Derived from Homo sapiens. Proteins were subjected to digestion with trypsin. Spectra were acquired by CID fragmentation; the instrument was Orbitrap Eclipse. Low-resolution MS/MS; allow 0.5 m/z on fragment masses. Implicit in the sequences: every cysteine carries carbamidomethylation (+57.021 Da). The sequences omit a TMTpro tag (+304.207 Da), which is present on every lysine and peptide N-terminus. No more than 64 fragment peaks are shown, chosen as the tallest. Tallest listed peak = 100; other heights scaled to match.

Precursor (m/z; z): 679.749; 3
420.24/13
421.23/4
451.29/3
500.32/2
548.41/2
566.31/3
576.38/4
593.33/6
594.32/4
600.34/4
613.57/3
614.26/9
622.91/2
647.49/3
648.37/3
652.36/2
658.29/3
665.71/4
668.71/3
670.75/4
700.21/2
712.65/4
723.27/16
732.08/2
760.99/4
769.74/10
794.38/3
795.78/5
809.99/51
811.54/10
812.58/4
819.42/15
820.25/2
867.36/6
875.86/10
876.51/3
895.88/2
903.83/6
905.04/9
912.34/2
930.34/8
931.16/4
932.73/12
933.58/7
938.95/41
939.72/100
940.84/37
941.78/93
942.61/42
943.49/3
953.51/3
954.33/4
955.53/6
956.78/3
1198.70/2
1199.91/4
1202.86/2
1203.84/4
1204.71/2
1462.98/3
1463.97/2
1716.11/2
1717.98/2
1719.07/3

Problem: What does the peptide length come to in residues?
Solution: It contains 12 residues.

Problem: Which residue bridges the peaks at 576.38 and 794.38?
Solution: The two peaks differ by 218.00; this matches tryptophan (W) with dioxidation, residue mass 218.07.

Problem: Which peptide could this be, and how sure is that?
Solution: DGVW[Dioxidation]KPTLVILR [90%]

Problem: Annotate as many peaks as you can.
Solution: b1 (420.24), b1 isotope (421.23), y4 (500.32), a3 (548.41), b3 (576.38), b5++ or y8-NH3++ (614.26), y9-NH3++ (723.27), b8++ (769.74), b4 (794.38), y11++ or b9-H2O++ (809.99), y7 (811.54), y7 isotope (812.58), b9++ (819.42), b10++ (875.86), a5 (1198.70)